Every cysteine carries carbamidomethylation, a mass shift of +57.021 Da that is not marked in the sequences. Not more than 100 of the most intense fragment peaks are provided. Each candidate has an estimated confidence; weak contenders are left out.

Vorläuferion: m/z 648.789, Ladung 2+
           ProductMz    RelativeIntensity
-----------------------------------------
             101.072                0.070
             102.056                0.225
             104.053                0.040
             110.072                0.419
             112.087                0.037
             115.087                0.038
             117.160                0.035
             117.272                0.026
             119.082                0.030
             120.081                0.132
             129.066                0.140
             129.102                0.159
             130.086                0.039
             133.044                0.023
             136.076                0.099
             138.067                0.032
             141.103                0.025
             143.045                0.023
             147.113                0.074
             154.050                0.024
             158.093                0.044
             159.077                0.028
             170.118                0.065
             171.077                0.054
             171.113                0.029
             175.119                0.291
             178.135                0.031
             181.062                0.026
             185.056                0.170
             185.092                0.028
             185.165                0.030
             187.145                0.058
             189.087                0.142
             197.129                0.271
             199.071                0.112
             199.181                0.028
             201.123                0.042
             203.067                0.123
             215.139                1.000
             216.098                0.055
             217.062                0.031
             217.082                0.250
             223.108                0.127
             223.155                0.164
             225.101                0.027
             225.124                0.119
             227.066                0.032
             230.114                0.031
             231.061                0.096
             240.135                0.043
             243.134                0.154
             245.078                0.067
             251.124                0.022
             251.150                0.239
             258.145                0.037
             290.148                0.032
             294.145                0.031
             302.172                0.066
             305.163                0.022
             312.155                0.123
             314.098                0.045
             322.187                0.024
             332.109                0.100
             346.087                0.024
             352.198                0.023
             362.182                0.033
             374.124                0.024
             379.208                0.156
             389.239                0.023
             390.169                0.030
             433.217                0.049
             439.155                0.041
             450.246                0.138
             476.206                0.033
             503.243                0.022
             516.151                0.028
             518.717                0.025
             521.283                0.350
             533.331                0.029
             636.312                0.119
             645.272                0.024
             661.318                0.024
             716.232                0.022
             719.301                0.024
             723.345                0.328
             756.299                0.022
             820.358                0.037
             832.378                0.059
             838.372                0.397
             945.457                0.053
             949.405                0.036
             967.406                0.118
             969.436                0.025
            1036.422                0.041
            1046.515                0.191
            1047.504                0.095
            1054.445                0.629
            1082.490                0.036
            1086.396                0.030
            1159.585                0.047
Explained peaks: y1 +R (175.119), y2 +F (322.187), y3 +G (379.208), y4 +A (450.246), y5 +A (521.283), y6 +D (636.312), y7 +S (723.345), y8 +D (838.372), y9 +E (967.406), y10 +S (1054.445), b2 +EI (243.134), y1-NH3 (158.093), y2-NH3 (305.163), y3-NH3 (362.182), y4-NH3 (433.217), y8-H2O (820.358), y9-H2O (949.405), y10-H2O (1036.422), y10-H2O 2+ (518.717), b2-H2O (225.124), b3-H2O (312.155), a1 (102.056), a2 (215.139), a3 (302.172), internal-AG-CO (101.072), internal-AG (129.066), internal-DS-H2O (185.056), internal-SE-CO (189.087), internal-SE-H2O (199.071), internal-IS (201.123), internal-DS (203.067), internal-SE (217.082), internal-ED-H2O (227.066), internal-ED (245.078), internal-SED-H2O (314.098), internal-SED (332.109), immonium R-NH3 (112.087), immonium F (120.081)
Putative IDs:
- EISEDSDAAGFR (prob. 99%)
PTMs: none
Intensity explained: 62%
Bond coverage: 10 of 11

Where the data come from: Proteolytic enzyme: trypsin. Fragmentation | HCD.